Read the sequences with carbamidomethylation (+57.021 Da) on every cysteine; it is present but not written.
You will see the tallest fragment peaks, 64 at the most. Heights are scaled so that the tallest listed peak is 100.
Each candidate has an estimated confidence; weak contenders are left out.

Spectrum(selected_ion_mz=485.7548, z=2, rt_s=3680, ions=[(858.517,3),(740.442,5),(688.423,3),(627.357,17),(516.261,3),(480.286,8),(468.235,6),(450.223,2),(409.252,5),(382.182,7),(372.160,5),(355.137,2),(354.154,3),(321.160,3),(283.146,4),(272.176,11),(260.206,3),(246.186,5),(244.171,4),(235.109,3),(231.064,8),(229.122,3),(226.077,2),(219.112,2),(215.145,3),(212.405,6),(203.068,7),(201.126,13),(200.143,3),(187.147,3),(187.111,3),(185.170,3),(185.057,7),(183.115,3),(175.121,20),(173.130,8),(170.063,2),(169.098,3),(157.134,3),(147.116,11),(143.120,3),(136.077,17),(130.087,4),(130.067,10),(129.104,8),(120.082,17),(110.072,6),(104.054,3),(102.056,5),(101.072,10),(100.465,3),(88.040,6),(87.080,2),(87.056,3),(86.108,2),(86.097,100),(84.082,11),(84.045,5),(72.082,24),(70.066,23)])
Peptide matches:
1. DDIFAYVK - very high, 99%
Calculated mass: 969.4807 Da | Precursor mass error: +14.7 ppm | Share of listed intensity explained: 59% | Bond coverage: 6 of 7 | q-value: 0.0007 | Protein: Bromodomain adjacent to zinc finger domain protein 1A (BAZ1A, Q9NRL2) | Position in protein: 106-113 | Measured neutral mass: 969.495 Da | Cleavage: one end was not made by the enzyme
Peaks accounted for:
ion	m/z
immonium V	72.082
immonium K-NH3	84.082
immonium L/I	86.097
a1+	88.040
immonium F	120.082
y1-H2O+	129.104
y1-NH3+	130.087
immonium Y	136.077
y1+	147.116
internal DI-CO	201.126
a2+	203.068
internal DI	229.122
b2+	231.064
internal AY	235.109
y2+	246.186
internal FAY	382.182
y3+	409.252
y4+	480.286
y5+	627.357
y6+	740.442

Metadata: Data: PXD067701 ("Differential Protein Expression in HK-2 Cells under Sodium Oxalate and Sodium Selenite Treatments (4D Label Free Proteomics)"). The sample comes from Homo sapiens. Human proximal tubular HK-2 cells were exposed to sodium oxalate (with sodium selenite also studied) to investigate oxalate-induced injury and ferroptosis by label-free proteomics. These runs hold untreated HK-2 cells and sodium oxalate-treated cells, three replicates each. The sample: strain: HK-2; material: cells; treatment: sodium oxalate. enzyme=trypsin. Setup: Q Exactive, HCD.